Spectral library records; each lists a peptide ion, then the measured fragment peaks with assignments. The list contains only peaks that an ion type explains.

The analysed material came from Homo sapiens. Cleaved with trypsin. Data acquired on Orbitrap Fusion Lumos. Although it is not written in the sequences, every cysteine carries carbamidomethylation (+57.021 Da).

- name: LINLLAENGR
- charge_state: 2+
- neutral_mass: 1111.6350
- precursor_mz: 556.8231
mass,relative abundance,Annotation
886.471,100,y_8
546.263,69,y_5
659.346,68,y_6
199.180,63,a_2
341.218,53,b_3
772.429,27,y_7
227.175,27,b_2
200.139,20,internal-IN-CO
228.134,16,internal-IN
475.225,13,y_4
346.183,11,y_3
175.119,11,y_1
454.302,10,b_4
//
Match confidence: 0.99

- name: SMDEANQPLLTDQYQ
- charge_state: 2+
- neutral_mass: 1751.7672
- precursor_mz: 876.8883
mass,relative abundance,Annotation
310.139,100,y_2
147.076,71,y_1
977.495,40,y_8
345.141,36,internal-TDQ
244.093,29,internal-DQ
776.284,29,b_7
668.362,29,internal-PLLTDQ
540.303,25,internal-PLLTD
316.113,24,internal-DEA
334.107,24,b_3
245.076,22,internal-DE
508.206,22,internal-TDQY
211.144,22,internal-PL
759.262,20,b_7-NH3
217.082,19,internal-TD
191.084,18,a_2
986.439,17,b_9
630.214,17,b_6-H2O
463.146,16,b_4
534.187,15,b_5
293.115,14,y_2-NH3
219.078,13,b_2
648.236,13,b_6
324.229,13,internal-PLL
215.138,12,internal-LT
//
Match confidence: 0.99